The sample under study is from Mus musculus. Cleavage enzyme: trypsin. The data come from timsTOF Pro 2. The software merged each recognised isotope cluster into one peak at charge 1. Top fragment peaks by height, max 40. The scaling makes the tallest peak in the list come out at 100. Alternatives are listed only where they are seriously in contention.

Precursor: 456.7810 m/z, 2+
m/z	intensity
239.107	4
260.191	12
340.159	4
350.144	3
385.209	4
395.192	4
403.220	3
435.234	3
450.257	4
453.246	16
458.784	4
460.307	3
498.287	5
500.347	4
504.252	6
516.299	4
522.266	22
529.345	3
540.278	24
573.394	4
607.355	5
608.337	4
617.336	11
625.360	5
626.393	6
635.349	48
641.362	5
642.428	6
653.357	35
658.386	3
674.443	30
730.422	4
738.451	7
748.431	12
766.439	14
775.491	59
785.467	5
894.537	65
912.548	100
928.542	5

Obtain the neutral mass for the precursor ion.
911.547 Da. Working: subtract the proton mass 1.00728 from the m/z, then multiply by 2.

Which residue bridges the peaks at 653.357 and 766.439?
The distance between the peaks is 113.082, which fits the residue mass of leucine or isoleucine (L/I), 113.084.

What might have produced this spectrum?
1) HTTLSLLK (confidence 99%)

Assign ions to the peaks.
precursor 912.548; y7 775.491; b6-H2O 635.349; b6 653.357; y6 674.443; b5 540.278; b5-H2O 522.266; b4 453.246; b7 766.439; y2 260.191; b7-H2O 748.431; a7 738.451; a6 625.360; y5 573.394; b3 340.159; y4 460.307; b4-H2O 435.234

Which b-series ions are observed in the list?
b3, b4, b5, b6 and b7.

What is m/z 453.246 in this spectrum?
m/z 453.246 is assigned as b4, that is, the first 4 residues (HTTL), charge 1+.

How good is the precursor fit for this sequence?
That is an error of +3.8 ppm, since the calculated m/z is 456.7793.

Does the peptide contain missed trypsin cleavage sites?
No site was missed.